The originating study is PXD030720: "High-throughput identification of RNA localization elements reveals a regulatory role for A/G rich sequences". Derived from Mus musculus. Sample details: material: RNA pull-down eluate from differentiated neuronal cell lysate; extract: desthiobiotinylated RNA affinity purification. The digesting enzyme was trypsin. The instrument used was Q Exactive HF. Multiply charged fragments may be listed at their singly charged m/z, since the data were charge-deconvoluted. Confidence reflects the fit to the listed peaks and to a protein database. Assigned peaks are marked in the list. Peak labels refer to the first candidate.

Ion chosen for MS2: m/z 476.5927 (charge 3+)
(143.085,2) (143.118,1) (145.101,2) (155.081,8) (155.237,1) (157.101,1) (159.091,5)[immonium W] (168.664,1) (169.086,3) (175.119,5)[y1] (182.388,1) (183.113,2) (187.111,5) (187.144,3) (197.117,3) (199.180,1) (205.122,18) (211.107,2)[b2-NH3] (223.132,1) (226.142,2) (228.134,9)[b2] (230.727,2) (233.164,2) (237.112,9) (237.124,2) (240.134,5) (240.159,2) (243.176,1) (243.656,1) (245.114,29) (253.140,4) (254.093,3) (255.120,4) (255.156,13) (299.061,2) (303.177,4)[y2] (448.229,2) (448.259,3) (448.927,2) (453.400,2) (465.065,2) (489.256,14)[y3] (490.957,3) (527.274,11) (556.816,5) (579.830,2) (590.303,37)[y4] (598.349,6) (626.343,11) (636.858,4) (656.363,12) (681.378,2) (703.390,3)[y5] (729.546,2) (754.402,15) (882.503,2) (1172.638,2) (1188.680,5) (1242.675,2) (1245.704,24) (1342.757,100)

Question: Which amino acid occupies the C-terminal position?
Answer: That is arginine (R).

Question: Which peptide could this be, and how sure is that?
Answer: LNIDPATITWQR (0.99)

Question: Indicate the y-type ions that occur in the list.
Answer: y1, y2, y3, y4 and y5.

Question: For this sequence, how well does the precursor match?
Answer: theoretical_mz=476.5929; error=-0.4 ppm.

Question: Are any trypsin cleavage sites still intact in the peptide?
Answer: Missed sites: 0.

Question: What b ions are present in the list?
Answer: b2.